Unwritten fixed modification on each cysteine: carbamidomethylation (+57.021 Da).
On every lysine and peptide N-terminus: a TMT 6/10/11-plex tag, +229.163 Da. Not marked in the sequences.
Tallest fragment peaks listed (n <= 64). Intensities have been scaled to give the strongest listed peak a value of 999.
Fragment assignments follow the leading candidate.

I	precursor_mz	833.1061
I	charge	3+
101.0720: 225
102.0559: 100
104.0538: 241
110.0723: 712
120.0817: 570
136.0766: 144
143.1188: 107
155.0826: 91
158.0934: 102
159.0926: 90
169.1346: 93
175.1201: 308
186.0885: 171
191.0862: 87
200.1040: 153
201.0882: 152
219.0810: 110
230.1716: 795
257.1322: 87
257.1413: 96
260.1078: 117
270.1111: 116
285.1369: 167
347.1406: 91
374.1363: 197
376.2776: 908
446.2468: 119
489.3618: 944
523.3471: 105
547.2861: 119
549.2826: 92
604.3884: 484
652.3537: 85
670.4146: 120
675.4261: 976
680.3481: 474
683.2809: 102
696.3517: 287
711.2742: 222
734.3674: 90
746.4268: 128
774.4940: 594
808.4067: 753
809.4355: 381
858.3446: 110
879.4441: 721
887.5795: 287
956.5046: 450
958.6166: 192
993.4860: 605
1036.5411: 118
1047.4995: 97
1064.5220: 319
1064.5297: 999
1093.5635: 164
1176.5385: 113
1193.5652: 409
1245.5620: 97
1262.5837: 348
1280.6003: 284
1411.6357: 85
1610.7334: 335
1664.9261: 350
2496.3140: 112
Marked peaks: 376.2776 is y1 +K; 489.3618 is y2 +L; 604.3884 is y3 +D; 675.4261 is y4 +A; 774.4940 is y5 +V; 887.5795 is y6 +L; 958.6166 is y7 +A; 446.2468 is b2 +SE; 680.3481 is b4 +SF; 808.4067 is b5 +Q; 879.4441 is b6 +A; 993.4860 is b7 +N; 1064.5220 is b8 +A; 1193.5652 is b9 +E; 1280.6003 is b10 +S; 1411.6357 is b11 +M; 1610.7334 is b13 +QA; 1047.4995 is b8-NH3; 1176.5385 is b9-NH3; 1262.5837 is b10-H2O; 652.3537 is a4; 158.0934 is int(AN-CO); 186.0885 is int(AN); 191.0862 is int(SM-CO); 200.1040 is int(QA); 201.0882 is int(AE); 219.0810 is int(SM); 260.1078 is int(MQ); 347.1406 is int(SMQ); 101.0720 is Imm-Q; 102.0559 is Imm-E; 104.0538 is Imm-M; 120.0817 is Imm-F; 230.1716 is cleaved tag
Peptide candidates:
  SESFQANAESMQALVADLK (very strong, 99%)
Elemental formula: C102[13C]8H179N25[15N]2O36S
Theoretical neutral mass: 2496.2936 Da
Precursor mass error: +1.2 ppm
Intensity explained: 66%
Bond coverage: 16 of 18
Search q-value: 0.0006
Protein match: Carboxyltransferase (H16_A0177, Q0KF92)
Residues whose order the peaks leave open: S1-E2, S3-F4

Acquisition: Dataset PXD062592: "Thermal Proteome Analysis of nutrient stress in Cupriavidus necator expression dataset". Sample from Cupriavidus necator H16. Recorded for this sample: strain: H16; material: cells. Digestion enzyme: trypsin. Measurements were performed with Q Exactive as the instrument. The peak lists were processed by MaxQuant, which moves fragments of known charge to their 1+ m/z.